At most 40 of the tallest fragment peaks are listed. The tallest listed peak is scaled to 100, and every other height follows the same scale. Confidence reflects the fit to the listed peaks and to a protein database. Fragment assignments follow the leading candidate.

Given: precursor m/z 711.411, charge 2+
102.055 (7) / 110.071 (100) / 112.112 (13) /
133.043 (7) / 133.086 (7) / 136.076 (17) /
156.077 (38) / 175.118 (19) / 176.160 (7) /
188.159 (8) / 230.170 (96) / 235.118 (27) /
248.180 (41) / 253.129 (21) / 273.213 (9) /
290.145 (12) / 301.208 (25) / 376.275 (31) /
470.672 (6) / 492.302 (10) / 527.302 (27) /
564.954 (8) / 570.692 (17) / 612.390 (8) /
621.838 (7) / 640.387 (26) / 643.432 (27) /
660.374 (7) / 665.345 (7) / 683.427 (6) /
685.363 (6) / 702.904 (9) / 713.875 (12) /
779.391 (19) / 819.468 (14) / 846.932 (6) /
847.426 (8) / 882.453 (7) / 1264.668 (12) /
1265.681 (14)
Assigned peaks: 136.076 imm(Y); 230.170 cleaved tag; 376.275 y1; 643.432 y4; 665.345 b4; 702.904 precursor-17^2; 779.391 b5
Proposed sequence: [TMT6plex]-NTGYNPGLK[TMT6plex]
Confidence: toss-up, 55%
Next best: anything else [toss-up, 45%]
Observed mass: 1420.807 Da

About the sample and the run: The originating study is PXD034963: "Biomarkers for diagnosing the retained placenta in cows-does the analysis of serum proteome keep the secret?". Taxon: Bos taurus. Experimental condition: material: serum; time: 12-24 h after calving; mixed groups: retained placenta and physiologic puerperium samples plus pooled internal standard. Proteins were cut into peptides with trypsin. The experiment used Q Exactive as its mass spectrometer.